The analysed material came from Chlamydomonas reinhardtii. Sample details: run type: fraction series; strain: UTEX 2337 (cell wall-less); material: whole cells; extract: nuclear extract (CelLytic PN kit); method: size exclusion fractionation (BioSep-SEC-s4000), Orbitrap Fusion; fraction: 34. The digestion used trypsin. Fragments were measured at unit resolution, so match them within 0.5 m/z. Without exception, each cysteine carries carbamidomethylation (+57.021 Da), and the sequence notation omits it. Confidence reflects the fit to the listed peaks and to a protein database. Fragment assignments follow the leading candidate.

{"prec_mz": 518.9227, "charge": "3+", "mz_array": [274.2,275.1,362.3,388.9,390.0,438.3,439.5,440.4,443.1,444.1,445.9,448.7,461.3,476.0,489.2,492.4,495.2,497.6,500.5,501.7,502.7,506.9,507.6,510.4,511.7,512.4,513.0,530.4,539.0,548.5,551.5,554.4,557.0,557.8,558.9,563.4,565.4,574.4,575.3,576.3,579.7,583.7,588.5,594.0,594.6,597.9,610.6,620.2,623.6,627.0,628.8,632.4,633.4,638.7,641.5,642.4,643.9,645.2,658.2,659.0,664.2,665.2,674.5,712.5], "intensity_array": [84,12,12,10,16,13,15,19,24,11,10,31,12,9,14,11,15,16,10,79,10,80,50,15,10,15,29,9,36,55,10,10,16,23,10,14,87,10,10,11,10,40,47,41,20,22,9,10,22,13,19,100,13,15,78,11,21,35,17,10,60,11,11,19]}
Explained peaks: 274.2 y2+, 539.0 y9++, 548.5 b9++, 583.7 b10++, 588.5 y10++, 641.5 b11++, 645.2 y11++
Proposed peptide: EHLVYHNTTADVR, 0.99
Elemental formula: C67H103N21O22
Matched intensity: 24%
Cleavages seen: 6 of 12
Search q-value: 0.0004
Order not fixed by the main ion series: E1-H2, Y5-T9, V12-R13